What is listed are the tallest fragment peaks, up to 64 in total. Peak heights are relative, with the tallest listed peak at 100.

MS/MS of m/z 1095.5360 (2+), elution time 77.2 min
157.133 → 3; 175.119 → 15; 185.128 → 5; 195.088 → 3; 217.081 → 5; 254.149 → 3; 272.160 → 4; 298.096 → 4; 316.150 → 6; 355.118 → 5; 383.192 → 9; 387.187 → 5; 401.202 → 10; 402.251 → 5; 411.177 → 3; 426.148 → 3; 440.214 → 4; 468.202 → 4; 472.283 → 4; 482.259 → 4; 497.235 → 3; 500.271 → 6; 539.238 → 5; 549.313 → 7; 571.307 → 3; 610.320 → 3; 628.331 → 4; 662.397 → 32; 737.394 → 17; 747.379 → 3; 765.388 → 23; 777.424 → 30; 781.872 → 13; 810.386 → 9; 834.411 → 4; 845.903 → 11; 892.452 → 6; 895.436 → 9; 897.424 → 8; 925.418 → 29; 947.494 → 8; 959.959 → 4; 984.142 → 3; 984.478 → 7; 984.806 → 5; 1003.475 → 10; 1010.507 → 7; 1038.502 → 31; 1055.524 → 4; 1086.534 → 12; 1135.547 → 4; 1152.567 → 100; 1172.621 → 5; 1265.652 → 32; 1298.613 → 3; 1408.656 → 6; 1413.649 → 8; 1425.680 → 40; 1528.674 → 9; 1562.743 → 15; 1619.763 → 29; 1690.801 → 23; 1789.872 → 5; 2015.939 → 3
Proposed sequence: ALSEVAGHC[+57.0215]LPYDDLFQVR
Match confidence: 99%
Modifications: carbamidomethylation on C9
Chemical formula: C97H148N26O30S
Monoisotopic mass: 2189.0575 Da
Error: -0.0 ppm
Intensity explained: 92%
Backbone bonds with an ion: 15 of 18
Fragment matches:
157.133 → 3 "a2"; 175.119 → 15 "y1"; 185.128 → 5 "b2"; 195.088 → 3 "GH internal"; 217.081 → 5 "SE internal"; 254.149 → 3 "b3-18"; 272.160 → 4 "b3"; 298.096 → 4 "HC[+57.0215] internal"; 316.150 → 6 "SEV internal"; 355.118 → 5 "GHC[+57.0215] internal"; 383.192 → 9 "b4-18"; 387.187 → 5 "SEVA internal"; 401.202 → 10 "b4"; 402.251 → 5 "unassigned"; 411.177 → 3 "HC[+57.0215]L internal"; 426.148 → 3 "unassigned"; 440.214 → 4 "unassigned"; 468.202 → 4 "GHC[+57.0215]L internal"; 472.283 → 4 "unassigned"; 482.259 → 4 "b5-18"; 497.235 → 3 "unassigned"; 500.271 → 6 "b5"; 539.238 → 5 "unassigned"; 549.313 → 7 "y4"; 571.307 → 3 "b6"; 610.320 → 3 "b7-18"; 628.331 → 4 "b7"; 662.397 → 32 "y5"; 737.394 → 17 "a8"; 747.379 → 3 "b8-18"; 765.388 → 23 "b8"; 777.424 → 30 "y6"; 781.872 → 13 "y12^2"; 810.386 → 9 "y13^2"; 834.411 → 4 "unassigned"; 845.903 → 11 "y14^2"; 892.452 → 6 "y7"; 895.436 → 9 "y15^2"; 897.424 → 8 "a9"; 925.418 → 29 "b9"; 947.494 → 8 "unassigned"; 959.959 → 4 "y16^2"; 984.142 → 3 "unassigned"; 984.478 → 7 "unassigned"; 984.806 → 5 "unassigned"; 1003.475 → 10 "y17^2"; 1010.507 → 7 "a10"; 1038.502 → 31 "b10"; 1055.524 → 4 "y8"; 1086.534 → 12 "p-18^2"; 1135.547 → 4 "b11"; 1152.567 → 100 "y9"; 1172.621 → 5 "unassigned"; 1265.652 → 32 "y10"; 1298.613 → 3 "b12"; 1408.656 → 6 "y11-17"; 1413.649 → 8 "b13"; 1425.680 → 40 "y11"; 1528.674 → 9 "b14"; 1562.743 → 15 "y12"; 1619.763 → 29 "y13"; 1690.801 → 23 "y14"; 1789.872 → 5 "y15"; 2015.939 → 3 "b18"

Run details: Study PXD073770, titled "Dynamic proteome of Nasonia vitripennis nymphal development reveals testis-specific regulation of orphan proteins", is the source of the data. Organism(s): Nasonia vitripennis. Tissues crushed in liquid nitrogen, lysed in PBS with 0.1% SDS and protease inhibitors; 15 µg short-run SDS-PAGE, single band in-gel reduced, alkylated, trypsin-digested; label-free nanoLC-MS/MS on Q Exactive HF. Proteolysis was carried out with trypsin. Acquired on Q Exactive HF.